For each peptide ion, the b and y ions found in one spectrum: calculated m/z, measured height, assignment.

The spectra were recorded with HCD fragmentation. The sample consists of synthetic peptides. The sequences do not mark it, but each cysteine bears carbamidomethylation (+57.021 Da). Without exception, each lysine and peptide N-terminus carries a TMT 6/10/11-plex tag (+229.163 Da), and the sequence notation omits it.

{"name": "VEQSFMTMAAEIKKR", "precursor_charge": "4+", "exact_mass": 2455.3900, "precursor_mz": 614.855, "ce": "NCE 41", "peaks": [[175.119, 100, "y1"], [329.239, 30, "b1"], [334.911, 5, "y4^3+"], [458.281, 51, "b2"], [468.964, 6, "y8^3+"], [501.863, 15, "y4^2+"], [502.646, 7, "y9^3+"], [546.326, 5, "y10^3+"], [566.384, 9, "y5^2+"], [586.340, 57, "b3"], [601.903, 24, "y6^2+"], [637.421, 43, "y7^2+"], [673.372, 95, "b4"], [702.942, 41, "y8^2+"], [753.466, 54, "y9^2+"], [818.986, 23, "y10^2+"], [820.440, 41, "b5"], [892.520, 5, "y11^2+"], [936.036, 4, "y12^2+"], [951.481, 8, "b6"], [1052.528, 4, "b7"]]}

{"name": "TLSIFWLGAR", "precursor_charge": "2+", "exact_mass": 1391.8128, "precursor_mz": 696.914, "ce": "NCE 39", "peaks": [[175.119, 85, "y1"], [246.156, 5, "y2"], [303.178, 10, "y3"], [331.218, 53, "b1"], [416.262, 11, "y4"], [444.302, 29, "b2"], [531.334, 64, "b3"], [602.341, 17, "y5"], [644.418, 61, "b4"], [749.409, 30, "y6"], [791.486, 100, "b5"], [862.493, 13, "y7"], [949.525, 52, "y8"], [977.566, 38, "b6"], [1062.609, 39, "y9"], [1090.650, 14, "b7"], [1147.671, 14, "b8"], [1218.708, 17, "b9"]]}

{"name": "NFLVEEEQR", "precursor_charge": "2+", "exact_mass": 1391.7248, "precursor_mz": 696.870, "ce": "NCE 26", "peaks": [[175.119, 35, "y1"], [303.178, 100, "y2"], [344.213, 28, "b1"], [432.220, 29, "y3"], [491.282, 24, "b2"], [561.263, 31, "y4"], [604.366, 31, "b3"], [690.305, 11, "y5"], [703.434, 39, "b4"], [789.374, 14, "y6"], [832.477, 48, "b5"], [902.458, 23, "y7"], [961.519, 45, "b6"], [1049.526, 26, "y8"], [1090.562, 72, "b7"], [1218.620, 19, "b8"]]}

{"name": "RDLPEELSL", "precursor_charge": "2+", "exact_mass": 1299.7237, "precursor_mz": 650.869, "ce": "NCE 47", "peaks": [[132.102, 43, "y1"], [219.134, 48, "y2"], [356.221, 34, "b4^2+"], [386.271, 23, "b1"], [420.742, 100, "b5^2+"], [485.264, 78, "b6^2+"], [501.298, 53, "b2"], [541.806, 4, "b7^2+"], [585.322, 2, "b8^2+"], [614.382, 14, "b3"], [687.356, 2, "y6"], [711.435, 3, "b4"], [840.478, 37, "b5"], [969.520, 23, "b6"]]}

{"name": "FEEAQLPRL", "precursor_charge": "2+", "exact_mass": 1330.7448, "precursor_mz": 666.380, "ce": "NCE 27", "peaks": [[377.239, 41, "b1"], [385.256, 40, "y3"], [498.340, 12, "y4"], [506.281, 48, "b2"], [600.832, 100, "b8^2+"], [626.398, 7, "y5"], [635.324, 74, "b3"], [697.436, 72, "y6"], [706.361, 22, "b4"], [826.478, 33, "y7"], [834.419, 44, "b5"], [947.504, 66, "b6"], [955.521, 22, "y8"]]}

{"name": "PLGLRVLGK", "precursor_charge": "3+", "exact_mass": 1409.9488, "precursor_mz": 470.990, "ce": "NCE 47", "peaks": [[327.223, 8, "b1"], [376.276, 26, "y1"], [383.760, 19, "b5^2+"], [401.279, 2, "y5^2+"], [433.297, 100, "y2"], [440.307, 41, "b2"], [457.821, 1, "y6^2+"], [486.332, 5, "y7^2+"], [497.328, 86, "b3"], [542.874, 5, "y8^2+"], [546.381, 49, "y3"], [610.413, 22, "b4"], [645.450, 19, "y4"]]}

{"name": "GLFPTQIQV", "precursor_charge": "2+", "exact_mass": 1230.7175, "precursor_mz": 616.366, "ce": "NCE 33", "peaks": [[118.086, 3, "y1"], [246.145, 21, "y2"], [359.229, 8, "y3"], [400.276, 15, "b2"], [487.287, 2, "y4"], [547.344, 100, "b3"], [644.397, 2, "b4"], [685.388, 2, "y6"], [745.445, 21, "b5"], [873.503, 99, "b6"], [986.587, 44, "b7"]]}

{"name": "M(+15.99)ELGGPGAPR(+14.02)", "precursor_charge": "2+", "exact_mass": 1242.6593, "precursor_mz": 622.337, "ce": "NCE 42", "peaks": [[189.135, 93, "y1"], [256.153, 7, "y5^2+"], [286.187, 61, "y2"], [357.224, 13, "y3"], [377.206, 18, "b1"], [414.246, 43, "y4"], [506.248, 19, "b2"], [511.299, 35, "y5"], [568.320, 32, "y6"], [619.332, 9, "b3"], [625.342, 83, "y7"], [676.354, 10, "b4"], [733.375, 45, "b5"], [738.426, 79, "y8"], [867.468, 100, "y9"], [887.449, 20, "b7"], [958.487, 15, "b8"]]}

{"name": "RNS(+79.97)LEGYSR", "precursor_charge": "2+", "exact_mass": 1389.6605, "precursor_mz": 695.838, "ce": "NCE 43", "peaks": [[175.119, 100, "y1"], [262.151, 19, "y2"], [386.271, 39, "b1"], [425.214, 8, "y3"], [455.223, 3, "b5^2+"], [482.236, 75, "y4"], [500.314, 11, "b2"], [611.278, 11, "y5"], [724.362, 17, "y6"], [909.439, 5, "b5"]]}

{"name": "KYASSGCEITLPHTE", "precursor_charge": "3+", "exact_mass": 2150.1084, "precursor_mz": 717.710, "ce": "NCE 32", "peaks": [[148.060, 5, "y1"], [249.108, 6, "y2"], [294.218, 2, "b1^2+"], [375.749, 4, "b2^2+"], [386.167, 12, "y3"], [411.268, 6, "b3^2+"], [454.784, 4, "b4^2+"], [483.220, 31, "y4"], [498.300, 4, "b5^2+"], [526.811, 7, "b6^2+"], [587.428, 2, "b1"], [606.826, 19, "b7^2+"], [671.347, 100, "b8^2+"], [727.889, 52, "b9^2+"], [778.413, 62, "b10^2+"], [834.955, 13, "b11^2+"], [1341.687, 3, "b8"]]}

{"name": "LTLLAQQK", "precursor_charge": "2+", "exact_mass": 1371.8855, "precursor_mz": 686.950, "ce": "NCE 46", "peaks": [[343.254, 82, "b1"], [376.276, 36, "y1"], [444.302, 100, "b2"], [504.334, 21, "y2"], [557.386, 65, "b3"], [632.393, 11, "y3"], [670.470, 34, "b4"], [703.430, 14, "y4"], [741.507, 13, "b5"], [816.514, 6, "y5"], [869.566, 3, "b6"], [929.598, 2, "y6"], [1030.646, 2, "y7"]]}